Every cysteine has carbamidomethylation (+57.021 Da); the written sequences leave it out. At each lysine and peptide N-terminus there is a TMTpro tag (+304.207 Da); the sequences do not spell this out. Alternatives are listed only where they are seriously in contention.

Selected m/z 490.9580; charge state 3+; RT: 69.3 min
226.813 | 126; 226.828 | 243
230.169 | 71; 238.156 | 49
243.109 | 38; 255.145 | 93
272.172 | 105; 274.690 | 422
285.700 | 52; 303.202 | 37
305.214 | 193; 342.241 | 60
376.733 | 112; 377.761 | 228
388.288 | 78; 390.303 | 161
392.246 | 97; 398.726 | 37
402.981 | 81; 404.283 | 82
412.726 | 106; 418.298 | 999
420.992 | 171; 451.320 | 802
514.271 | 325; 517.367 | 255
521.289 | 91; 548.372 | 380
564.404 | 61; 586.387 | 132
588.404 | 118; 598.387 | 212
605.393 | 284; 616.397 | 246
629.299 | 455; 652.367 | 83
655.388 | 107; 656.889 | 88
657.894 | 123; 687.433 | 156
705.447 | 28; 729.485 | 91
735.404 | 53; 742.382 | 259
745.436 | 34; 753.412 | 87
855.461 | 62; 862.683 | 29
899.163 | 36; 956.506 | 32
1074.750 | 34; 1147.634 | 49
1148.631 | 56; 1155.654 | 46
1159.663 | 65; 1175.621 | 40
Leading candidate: LPTLIDNQPR
ID confidence: high
Modifications: only the fixed ones
Molecular formula: C59[13C]7H112N16[15N]2O19
Bonds covered: 7 of 9
Neutral mass: 1469.852 Da
Labelled peaks:
226.813 | 126 <?>; 226.828 | 243 <?>
230.169 | 71 <?>; 238.156 | 49 <?>
243.109 | 38 <?>; 255.145 | 93 <y2-NH3>
272.172 | 105 <y2>; 274.690 | 422 <?>
285.700 | 52 <?>; 303.202 | 37 <?>
305.214 | 193 <intact tag>; 342.241 | 60 <?>
376.733 | 112 <?>; 377.761 | 228 <?>
388.288 | 78 <?>; 390.303 | 161 <a1>
392.246 | 97 <?>; 398.726 | 37 <?>
402.981 | 81 <?>; 404.283 | 82 <?>
412.726 | 106 <?>; 418.298 | 999 <b1>
420.992 | 171 <?>; 451.320 | 802 <?>
514.271 | 325 <y4>; 517.367 | 255 <?>
521.289 | 91 <?>; 548.372 | 380 <?>
564.404 | 61 <?>; 586.387 | 132 <?>
588.404 | 118 <a3>; 598.387 | 212 <b3-H2O>
605.393 | 284 <?>; 616.397 | 246 <b3>
629.299 | 455 <y5>; 652.367 | 83 <?>
655.388 | 107 <?>; 656.889 | 88 <?>
657.894 | 123 <?>; 687.433 | 156 <?>
705.447 | 28 <?>; 729.485 | 91 <b4>
735.404 | 53 <?>; 742.382 | 259 <y6>
745.436 | 34 <?>; 753.412 | 87 <?>
855.461 | 62 <y7>; 862.683 | 29 <?>
899.163 | 36 <?>; 956.506 | 32 <y8>
1074.750 | 34 <?>; 1147.634 | 49 <?>
1148.631 | 56 <?>; 1155.654 | 46 <?>
1159.663 | 65 <?>; 1175.621 | 40 <?>

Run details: Species of origin: Bdellovibrio bacteriovorus HD100. Sample conditions: strain: HD100 and K-12 MG1655; material: cell pellet; genotype: wild type; medium: Ca/HEPES buffer. Protein digestion was performed with trypsin. Instrument used: Orbitrap Fusion Lumos.